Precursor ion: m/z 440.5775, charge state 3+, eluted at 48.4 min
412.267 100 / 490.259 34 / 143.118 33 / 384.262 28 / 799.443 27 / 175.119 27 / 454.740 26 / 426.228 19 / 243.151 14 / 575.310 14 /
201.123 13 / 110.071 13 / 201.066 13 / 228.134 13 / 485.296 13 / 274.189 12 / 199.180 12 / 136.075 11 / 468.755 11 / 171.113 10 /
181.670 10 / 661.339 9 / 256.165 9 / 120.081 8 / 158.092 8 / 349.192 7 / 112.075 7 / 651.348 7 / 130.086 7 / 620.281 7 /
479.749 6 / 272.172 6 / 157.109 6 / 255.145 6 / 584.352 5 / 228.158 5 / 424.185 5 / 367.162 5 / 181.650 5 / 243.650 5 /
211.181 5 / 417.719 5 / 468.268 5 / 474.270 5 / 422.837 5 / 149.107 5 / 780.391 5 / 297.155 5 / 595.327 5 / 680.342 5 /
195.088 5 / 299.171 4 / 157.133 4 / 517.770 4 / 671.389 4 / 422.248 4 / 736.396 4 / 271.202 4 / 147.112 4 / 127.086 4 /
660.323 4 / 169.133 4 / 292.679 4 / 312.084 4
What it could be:
#1 GLGIAGPGPN(deam)GRPR (confidence 0.99)
Bond coverage: 9 of 13 | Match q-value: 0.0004 | Source protein: tRNA-specific 2-thiouridylase MnmA (mnmA, P9WJS5) | Taxon: Mycobacterium tuberculosis | Measured neutral mass: 1318.711 Da | Order not shown by the fragments: G1-L2, P7-G8, P9-N10, G11-R12
Labelled peaks: [(143.118, "a2"), (157.109, "y1-H2O"), (158.092, "y1-NH3"), (171.113, "b2"), (175.119, "y1"), (228.134, "b3"), (243.151, "y4²⁺"), (255.145, "y2-NH3"), (272.172, "y2"), (299.171, "internal GIAG"), (349.192, "y6²⁺"), (367.162, "internal PGPN(deam)"), (417.719, "y8-NH3²⁺"), (424.185, "internal PGPN(deam)G"), (426.228, "y8²⁺"), (454.740, "y9²⁺"), (468.268, "y4-NH3"), (485.296, "y4"), (490.259, "y10²⁺"), (575.310, "y12²⁺"), (680.342, "y6-NH3")]

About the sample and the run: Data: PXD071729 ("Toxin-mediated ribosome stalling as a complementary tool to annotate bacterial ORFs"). The analysed material came from Mycobacterium tuberculosis H37Rv. Enzyme: trypsin. Analysis was carried out on Orbitrap Eclipse.